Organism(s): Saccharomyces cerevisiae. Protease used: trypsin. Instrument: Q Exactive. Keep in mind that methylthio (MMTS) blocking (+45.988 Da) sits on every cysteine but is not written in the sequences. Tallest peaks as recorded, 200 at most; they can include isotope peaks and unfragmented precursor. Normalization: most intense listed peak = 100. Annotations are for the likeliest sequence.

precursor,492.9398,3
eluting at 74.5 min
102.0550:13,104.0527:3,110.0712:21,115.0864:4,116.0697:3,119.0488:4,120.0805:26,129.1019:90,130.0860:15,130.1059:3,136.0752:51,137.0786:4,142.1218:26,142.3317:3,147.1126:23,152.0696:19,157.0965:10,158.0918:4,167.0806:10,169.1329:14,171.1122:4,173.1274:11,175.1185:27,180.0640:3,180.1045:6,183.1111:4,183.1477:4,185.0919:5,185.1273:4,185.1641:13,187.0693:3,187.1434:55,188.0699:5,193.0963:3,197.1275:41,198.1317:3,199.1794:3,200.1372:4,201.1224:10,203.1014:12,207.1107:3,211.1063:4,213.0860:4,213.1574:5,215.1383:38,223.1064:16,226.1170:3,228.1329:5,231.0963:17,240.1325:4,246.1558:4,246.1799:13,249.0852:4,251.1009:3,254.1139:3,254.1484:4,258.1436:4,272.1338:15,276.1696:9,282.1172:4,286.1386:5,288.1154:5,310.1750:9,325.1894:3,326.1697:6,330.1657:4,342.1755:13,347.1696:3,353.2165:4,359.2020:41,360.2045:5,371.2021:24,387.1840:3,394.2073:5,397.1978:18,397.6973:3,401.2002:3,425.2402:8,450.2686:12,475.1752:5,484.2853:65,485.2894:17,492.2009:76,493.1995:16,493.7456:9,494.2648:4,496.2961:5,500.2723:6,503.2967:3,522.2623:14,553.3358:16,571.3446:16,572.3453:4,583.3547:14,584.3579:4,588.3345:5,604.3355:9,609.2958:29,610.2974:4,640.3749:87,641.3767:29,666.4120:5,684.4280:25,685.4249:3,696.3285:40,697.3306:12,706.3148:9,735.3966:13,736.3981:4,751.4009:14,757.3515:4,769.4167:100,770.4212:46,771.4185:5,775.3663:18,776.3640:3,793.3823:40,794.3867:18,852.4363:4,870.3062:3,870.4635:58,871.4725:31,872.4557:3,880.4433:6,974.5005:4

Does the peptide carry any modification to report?
Negative.

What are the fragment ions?
175.1185 y1 +R; 359.2020 y3 +PS; 180.1045 y3²⁺; 522.2623 y4 +Y; 609.2958 y5 +S; 696.3285 y6 +S; 793.3823 y7 +P; 397.1978 y7²⁺; 571.3446 b5; 684.4280 b6 +L; 158.0918 y1-NH3; 342.1755 y3-NH3; 775.3663 y7-H2O; 553.3358 b5-H2O; 666.4120 b6-H2O; 330.1657 internal-VET; 102.0550 imm(E); 136.0752 imm(Y); 137.0786 imm(Y)+i; 360.2045 y3+i; 397.6973 y7²⁺+i; 572.3453 b5+i; 610.2974 y5+i; 697.3306 y6+i; 776.3640 y7-H2O+i; 794.3867 y7+i

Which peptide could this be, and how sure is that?
KLVETLPSSYPSR (firm, 99%)

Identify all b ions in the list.
b5 and b6.

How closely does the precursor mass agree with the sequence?
-0.6 ppm, based on a calculated m/z of 492.9401.

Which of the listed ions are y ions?
y1, y3, y4, y5, y6 and y7.